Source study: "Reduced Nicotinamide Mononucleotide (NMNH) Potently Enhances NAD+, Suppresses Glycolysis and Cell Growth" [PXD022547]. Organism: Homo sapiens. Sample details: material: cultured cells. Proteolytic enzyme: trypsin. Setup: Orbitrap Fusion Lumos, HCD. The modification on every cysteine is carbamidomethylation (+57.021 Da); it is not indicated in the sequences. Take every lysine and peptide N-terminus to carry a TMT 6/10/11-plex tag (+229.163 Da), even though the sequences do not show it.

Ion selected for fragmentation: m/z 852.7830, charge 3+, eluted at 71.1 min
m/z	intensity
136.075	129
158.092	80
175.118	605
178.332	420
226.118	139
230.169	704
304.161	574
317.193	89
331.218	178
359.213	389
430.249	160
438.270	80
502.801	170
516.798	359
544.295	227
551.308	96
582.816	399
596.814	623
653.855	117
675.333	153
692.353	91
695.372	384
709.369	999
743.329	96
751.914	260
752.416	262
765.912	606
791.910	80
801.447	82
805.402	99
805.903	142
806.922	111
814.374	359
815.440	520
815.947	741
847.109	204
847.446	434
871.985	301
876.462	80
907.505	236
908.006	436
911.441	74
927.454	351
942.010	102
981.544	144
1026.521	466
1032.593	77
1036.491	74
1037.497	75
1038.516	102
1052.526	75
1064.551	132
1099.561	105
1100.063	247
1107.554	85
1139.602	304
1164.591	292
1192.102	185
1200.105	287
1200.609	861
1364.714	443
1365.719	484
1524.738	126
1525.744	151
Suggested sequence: EANMKCPQIVIAFYEER
Est. probability: 0.99
Modifications: only the fixed ones | Chemical formula: C108[13C]8H184N26[15N]2O32S2 | Precursor mass error: -0.4 ppm | Cleavages seen: 13 of 16 | Protein: Chromobox protein homolog 3 (CBX3, Q13185) | Location: 155-171 | Species: Homo sapiens | Precursor neutral mass: 2555.327 Da
Ions assigned:
y1 +R 175.12
y2 +E 304.16
y5 +FYE 743.33
y6 +A 814.37
y7 +I 927.45
y8 +V 1026.52
y9 +I 1139.60
y11 +PQ 1364.71
y12 +C 1524.74
y16++ 1099.56
b1 +E 359.21
b2 +A 430.25
b3 +N 544.30
b4 +M 675.33
b5 +K 1032.59
b5++ 516.80
b6++ +C 596.81
b8++ +PQ 709.37
b9++ +I 765.91
b10++ +V 815.44
b11++ +I 871.99
b12++ +A 907.51
y1-NH3 158.09
b10-NH3++ 806.92
a1 331.22
precursor-NH3+++ 847.11
int. PQ 226.12
int. PQIV 438.27
imm Y 136.08
tag ion 230.17
b10++ isotope 815.95
precursor-NH3+++ isotope 847.45
b12++ isotope 908.01
y16++ isotope 1100.06
y11 isotope 1365.72
y12 isotope 1525.74